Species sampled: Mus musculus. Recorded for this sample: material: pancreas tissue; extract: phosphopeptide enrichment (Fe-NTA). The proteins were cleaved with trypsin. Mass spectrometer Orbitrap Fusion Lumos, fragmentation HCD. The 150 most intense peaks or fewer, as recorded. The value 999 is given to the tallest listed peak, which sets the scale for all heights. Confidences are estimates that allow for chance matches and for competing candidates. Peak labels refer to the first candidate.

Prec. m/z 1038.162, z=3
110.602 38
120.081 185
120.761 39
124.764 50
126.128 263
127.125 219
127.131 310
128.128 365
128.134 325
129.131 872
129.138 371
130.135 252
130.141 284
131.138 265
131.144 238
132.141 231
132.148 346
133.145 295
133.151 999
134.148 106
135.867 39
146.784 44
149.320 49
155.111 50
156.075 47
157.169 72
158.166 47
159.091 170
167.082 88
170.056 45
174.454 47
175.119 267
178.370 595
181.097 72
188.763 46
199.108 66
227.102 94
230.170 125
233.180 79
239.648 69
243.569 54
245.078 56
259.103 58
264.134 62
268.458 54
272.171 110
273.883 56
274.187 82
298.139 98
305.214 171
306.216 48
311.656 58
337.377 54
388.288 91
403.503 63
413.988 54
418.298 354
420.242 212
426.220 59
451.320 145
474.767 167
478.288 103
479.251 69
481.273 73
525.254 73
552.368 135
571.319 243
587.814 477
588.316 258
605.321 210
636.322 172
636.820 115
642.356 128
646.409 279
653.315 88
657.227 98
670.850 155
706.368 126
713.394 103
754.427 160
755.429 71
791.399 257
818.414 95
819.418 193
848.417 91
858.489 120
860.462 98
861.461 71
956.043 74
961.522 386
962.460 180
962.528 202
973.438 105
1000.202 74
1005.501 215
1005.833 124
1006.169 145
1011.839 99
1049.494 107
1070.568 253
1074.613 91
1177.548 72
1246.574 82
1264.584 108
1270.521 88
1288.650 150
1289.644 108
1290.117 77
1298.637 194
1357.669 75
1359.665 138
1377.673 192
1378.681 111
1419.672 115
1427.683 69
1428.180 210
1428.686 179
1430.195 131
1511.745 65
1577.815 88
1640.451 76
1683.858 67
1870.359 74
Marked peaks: y1 (175.119), y3 (478.288), y3++ (239.648), y7++ (474.767), y9++ (587.814), b1 (420.242), b3 (605.321), b4 (791.399), b5 (848.417), b6 (962.460), b7 (1049.494), b8 (1177.548), b9 (1264.584), b10 (1377.673), y6-NH3 (818.414), y11-H3PO4++ (670.850), y12-H3PO4++ (706.368), y14-H3PO4++ (819.418), b9-H2O (1246.574), b10-H2O (1359.665), prec-H3PO4+++ (1005.501), int(GNS) (259.103), int(PEA) (298.139), Imm-F (120.081), Imm-W (159.091), whole tag (305.214), reporter (126.128), reporter (127.125), reporter (127.131), reporter (128.128), reporter (128.134), reporter (129.131), reporter (129.138), reporter (130.135), reporter (130.141), reporter (131.138), reporter (131.144), reporter (132.141), reporter (132.148), reporter (133.145), reporter (133.151), reporter (134.148), whole tag 13C (306.216), y9++ 13C (588.316), prec-H3PO4+++ 13C (1005.833), prec-H3PO4+++ 13C2 (1006.169), b10 13C (1378.681)
ID: (tmtpro)-DQGWGNSQSLPEAPS(ph)PELLEDFRR, 99%
Bonds covered: 13 of 23
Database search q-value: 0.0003
Neutral mass: 3111.464 Da
Stretches of unproven order: Q2-G3, P11-S15, P16-E17, L18-D21, F22-R23